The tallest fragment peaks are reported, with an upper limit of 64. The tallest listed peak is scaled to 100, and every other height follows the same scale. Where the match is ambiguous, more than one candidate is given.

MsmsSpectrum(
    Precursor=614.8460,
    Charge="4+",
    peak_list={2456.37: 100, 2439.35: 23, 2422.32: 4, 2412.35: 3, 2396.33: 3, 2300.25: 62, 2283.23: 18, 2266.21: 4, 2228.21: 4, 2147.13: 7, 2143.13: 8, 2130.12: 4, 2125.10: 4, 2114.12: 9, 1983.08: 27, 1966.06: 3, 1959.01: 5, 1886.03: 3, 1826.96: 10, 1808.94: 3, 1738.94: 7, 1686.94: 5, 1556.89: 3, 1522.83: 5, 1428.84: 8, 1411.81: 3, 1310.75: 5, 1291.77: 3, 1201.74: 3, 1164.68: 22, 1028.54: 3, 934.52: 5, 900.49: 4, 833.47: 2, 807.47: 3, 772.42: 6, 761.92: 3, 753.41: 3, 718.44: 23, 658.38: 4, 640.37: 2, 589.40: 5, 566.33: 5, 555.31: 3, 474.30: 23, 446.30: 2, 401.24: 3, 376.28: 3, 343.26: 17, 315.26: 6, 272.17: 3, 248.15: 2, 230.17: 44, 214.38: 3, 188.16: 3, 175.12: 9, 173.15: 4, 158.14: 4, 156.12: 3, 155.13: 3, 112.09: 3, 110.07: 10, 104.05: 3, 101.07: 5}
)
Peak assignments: Imm-Q 101.07, Imm-M 104.05, Imm-H 110.07, Imm-R-NH3 112.09, y1+ 175.12, intact tag 230.17, a1+ 315.26, b1+ 343.26, a2+ 446.30, b2+ 474.30, y3+ 589.40, b4-H2O+ 640.37, b4+ 658.38, y4+ 718.44, b5+ 772.42, y5+ 833.47, b6+ 900.49, y6+ 934.52, b7+ 1028.54, y7+ 1291.77, y8-NH3+ 1411.81, y8+ 1428.84, y9+ 1556.89, b11+ 1738.94, y12+ 1886.03, y13-NH3+ 1966.06, y13+ 1983.08, y14+ 2114.12, parent+ 2456.37
ID: (tmt)-LMPSNQQHK(tmt)TDEK(tmt)GR
Confidence: confident, 99%
Modified residues: a TMT 6/10/11-plex tag on the N-terminus, a TMT 6/10/11-plex tag on K9 and a TMT 6/10/11-plex tag on K13; Formula: C96[13C]12H181N28[15N]3O31S; Calculated monoisotopic mass: 2455.3574 Da; Error: -1.0 ppm; Share of listed intensity explained: 58%; Cleavages seen: 13 of 14; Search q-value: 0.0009; Organism: Homo sapiens; Order not fixed by the main ion series: K13-G14

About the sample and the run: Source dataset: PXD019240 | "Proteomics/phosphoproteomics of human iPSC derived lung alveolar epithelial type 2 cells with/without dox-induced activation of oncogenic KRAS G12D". Biological source: Homo sapiens. The protease here was trypsin. Instrument | Q Exactive HF-X. Fragment m/z values are singly charged equivalents where a charge could be assigned, and as recorded otherwise.